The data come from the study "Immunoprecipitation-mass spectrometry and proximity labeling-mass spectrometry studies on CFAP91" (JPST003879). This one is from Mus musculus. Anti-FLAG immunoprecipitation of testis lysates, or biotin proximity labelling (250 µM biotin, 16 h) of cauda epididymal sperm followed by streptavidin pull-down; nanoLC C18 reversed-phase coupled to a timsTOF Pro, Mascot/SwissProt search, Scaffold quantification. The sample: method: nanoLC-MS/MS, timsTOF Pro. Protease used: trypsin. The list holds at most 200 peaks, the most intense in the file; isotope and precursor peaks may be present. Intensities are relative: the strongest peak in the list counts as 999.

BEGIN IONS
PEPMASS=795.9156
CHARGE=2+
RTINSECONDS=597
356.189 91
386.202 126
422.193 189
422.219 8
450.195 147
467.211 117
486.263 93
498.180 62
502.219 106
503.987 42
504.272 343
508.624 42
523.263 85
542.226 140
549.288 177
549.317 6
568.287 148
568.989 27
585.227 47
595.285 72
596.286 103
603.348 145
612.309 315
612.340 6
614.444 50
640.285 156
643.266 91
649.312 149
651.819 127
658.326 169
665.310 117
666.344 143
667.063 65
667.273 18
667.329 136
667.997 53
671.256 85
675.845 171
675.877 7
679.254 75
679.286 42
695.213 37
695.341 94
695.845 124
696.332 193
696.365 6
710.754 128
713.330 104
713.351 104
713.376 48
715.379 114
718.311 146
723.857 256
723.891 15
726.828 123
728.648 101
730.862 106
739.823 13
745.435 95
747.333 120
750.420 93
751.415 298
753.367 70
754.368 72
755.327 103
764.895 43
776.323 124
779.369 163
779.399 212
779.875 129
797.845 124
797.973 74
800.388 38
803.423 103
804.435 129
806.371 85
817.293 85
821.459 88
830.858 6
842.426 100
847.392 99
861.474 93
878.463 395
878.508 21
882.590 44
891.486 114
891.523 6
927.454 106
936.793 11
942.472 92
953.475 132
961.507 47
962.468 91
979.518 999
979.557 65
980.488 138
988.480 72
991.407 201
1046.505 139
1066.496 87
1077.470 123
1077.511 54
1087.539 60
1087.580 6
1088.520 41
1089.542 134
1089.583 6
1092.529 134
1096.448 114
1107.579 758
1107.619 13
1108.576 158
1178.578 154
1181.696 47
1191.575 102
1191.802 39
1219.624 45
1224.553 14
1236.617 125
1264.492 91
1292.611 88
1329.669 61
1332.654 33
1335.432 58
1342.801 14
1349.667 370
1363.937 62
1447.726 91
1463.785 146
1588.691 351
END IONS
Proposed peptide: [Carbamidomethyl]-AINQQTGAFVEISR, probability 55%; or something unlisted, probability 45%
Precursor neutral mass: 1589.817 Da
Explained peaks:
b3: 356.189
y4-18: 486.263
y4: 504.272
b5-17: 595.285
y5: 603.348
b5: 612.309
y12-18^2: 666.344
b6-18: 695.341
b6-17: 696.332
b6: 713.351
y6: 750.420
b7-17: 753.367
y7-18: 803.423
y7-17: 804.435
y7: 821.459
y8: 878.463
y9-18: 961.507
y9: 979.518
b9: 988.480
b10: 1087.539
y10-18: 1089.542
y10: 1107.579
y10 M+1: 1108.576
b12: 1329.669
y12-17: 1332.654
y12: 1349.667